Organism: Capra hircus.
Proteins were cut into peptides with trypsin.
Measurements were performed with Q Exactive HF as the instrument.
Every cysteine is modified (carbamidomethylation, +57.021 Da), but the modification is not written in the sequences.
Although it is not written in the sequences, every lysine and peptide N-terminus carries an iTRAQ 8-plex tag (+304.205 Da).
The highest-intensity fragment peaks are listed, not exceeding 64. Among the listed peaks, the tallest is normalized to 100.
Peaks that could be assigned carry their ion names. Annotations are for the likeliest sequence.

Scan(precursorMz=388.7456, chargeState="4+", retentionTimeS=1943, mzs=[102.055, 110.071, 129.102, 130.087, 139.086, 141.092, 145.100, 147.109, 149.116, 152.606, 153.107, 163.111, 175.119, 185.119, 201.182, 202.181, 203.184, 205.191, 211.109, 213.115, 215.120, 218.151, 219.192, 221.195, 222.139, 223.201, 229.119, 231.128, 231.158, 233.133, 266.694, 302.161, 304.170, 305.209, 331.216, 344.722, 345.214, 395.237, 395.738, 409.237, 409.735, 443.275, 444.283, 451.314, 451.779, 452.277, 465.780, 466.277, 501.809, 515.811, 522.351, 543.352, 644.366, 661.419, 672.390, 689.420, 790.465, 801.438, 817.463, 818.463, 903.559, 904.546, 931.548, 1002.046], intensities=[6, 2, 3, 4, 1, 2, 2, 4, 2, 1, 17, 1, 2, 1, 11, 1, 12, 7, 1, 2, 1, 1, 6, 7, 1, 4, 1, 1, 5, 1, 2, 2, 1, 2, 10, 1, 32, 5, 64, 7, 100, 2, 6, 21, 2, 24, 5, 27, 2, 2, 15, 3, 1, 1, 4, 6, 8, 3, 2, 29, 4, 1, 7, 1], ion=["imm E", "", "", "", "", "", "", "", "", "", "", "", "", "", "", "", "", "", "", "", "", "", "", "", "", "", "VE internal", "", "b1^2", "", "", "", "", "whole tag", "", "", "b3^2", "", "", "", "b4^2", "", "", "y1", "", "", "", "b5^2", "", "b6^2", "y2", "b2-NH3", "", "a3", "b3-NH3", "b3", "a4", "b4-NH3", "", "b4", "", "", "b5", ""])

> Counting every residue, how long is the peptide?
8 residues.

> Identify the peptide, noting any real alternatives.
RVEELVAK
ID confidence: 0.99

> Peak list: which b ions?
b1, b3, b4, b5 and b6.

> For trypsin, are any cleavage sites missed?
Yes, 1; the enzyme did not cut after R1.